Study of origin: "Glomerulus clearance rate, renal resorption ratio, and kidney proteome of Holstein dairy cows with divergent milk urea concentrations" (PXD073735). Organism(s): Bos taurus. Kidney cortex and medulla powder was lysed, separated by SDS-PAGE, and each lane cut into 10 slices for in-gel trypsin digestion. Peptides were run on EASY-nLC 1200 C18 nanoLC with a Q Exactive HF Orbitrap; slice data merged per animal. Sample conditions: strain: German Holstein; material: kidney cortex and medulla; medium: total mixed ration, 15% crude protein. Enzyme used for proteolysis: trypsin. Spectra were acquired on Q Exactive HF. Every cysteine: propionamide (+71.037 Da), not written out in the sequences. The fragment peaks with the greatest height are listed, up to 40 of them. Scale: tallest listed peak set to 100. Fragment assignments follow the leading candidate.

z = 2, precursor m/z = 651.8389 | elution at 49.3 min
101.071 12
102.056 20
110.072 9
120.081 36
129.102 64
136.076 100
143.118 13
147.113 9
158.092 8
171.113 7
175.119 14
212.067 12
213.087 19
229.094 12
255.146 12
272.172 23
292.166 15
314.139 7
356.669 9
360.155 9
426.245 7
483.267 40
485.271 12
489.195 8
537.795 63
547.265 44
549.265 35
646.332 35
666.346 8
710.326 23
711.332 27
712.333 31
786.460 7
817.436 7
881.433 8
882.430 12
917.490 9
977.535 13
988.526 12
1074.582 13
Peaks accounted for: y1-H2O 129.102; y10 2+ 537.795; imm(F) 120.081; y5-H2O 549.265; y9 977.535; y10 1074.582; b2 229.094; b2-NH3 212.067; y1 147.113; y6 666.346
Potential peptides: {"NNPPTLVGDFTK": "90%"}
PTMs: none; Chemical formula: C58H91N15O19; Matched intensity: 32%; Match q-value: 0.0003; Neutral mass: 1301.663 Da; Stretches of unproven order: P4-L6, V7-T11